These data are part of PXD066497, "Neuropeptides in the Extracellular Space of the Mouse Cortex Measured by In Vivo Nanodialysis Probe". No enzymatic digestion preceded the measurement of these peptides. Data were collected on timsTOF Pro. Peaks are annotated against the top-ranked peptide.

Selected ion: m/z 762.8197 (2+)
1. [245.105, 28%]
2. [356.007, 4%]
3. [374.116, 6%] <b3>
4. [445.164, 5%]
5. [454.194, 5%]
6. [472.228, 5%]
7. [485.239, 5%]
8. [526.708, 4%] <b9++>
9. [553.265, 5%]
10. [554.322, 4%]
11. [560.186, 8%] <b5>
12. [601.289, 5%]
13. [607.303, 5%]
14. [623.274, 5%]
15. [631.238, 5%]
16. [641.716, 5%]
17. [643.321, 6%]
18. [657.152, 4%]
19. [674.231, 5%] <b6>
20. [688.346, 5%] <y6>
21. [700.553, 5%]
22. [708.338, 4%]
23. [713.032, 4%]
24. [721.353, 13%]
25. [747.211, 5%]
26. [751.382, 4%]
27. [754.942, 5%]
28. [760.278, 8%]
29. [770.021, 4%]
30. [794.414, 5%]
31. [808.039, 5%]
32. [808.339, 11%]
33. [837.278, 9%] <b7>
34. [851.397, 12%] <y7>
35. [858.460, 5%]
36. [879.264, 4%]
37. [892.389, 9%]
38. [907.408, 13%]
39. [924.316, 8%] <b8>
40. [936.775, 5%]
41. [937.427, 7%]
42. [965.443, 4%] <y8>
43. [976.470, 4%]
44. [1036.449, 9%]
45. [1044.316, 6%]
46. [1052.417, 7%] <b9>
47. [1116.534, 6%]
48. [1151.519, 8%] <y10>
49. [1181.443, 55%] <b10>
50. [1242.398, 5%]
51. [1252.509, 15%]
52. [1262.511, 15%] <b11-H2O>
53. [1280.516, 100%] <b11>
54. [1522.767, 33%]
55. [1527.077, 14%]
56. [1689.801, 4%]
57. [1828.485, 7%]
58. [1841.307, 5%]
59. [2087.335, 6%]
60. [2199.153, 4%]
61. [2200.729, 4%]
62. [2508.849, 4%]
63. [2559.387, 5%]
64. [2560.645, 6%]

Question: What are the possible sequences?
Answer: DEEGENYSKEVPE
How sure: secure